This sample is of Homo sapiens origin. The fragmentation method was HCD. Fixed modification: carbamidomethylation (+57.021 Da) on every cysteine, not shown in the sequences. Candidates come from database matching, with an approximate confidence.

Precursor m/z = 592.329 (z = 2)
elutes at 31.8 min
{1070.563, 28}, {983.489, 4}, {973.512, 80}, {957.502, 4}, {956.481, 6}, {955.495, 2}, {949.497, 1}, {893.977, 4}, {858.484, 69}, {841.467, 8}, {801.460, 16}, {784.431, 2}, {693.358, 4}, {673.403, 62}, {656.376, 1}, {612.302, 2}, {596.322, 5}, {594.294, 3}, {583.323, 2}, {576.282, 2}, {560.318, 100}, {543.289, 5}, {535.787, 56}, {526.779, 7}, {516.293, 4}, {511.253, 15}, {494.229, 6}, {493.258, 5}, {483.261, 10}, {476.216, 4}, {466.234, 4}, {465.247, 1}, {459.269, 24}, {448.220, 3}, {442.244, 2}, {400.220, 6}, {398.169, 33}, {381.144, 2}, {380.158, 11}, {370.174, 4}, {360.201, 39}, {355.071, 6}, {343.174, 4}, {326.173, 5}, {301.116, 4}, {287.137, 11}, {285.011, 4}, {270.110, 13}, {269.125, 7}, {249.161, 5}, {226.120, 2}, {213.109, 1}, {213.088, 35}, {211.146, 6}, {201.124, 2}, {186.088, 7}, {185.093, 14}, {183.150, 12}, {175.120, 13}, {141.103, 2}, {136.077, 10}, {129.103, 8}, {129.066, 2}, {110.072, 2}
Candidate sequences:
1. IPDGQITVGQR | 99%
PTMs: none | Elemental formula: C50H86N16O17 | Monoisotopic mass: 1182.6357 Da | Bonds covered: 9 of 10 | Protein: Serine/threonine-protein kinase B-raf (BRAF, P15056) | Protein positions: 452-462 | Organism: Homo sapiens | Neutral mass: 1182.643 Da
Peak assignments: y1 175.120; y3 360.201; y4 459.269; y5 560.318; y6 673.403; y7 801.460; y8 858.484; y9 973.512; y10 1070.563; y10^2 535.787; b2 211.146; b3 326.173; b5 511.253; y3-NH3 343.174; y4-NH3 442.244; y5-NH3 543.289; y6-NH3 656.376; y7-NH3 784.431; y9-H2O 955.495; y9-NH3 956.481; y10-H2O^2 526.779; b5-NH3 494.229; a2 183.150; a5 483.261; precursor-H2O^2 583.323; int. PD-CO 185.093; int. GQ 186.088; int. TV 201.124; int. PD 213.088; int. PDG 270.110; int. DGQ 301.116; int. PDGQ 398.169; int. GQIT 400.220; int. PDGQIT 612.302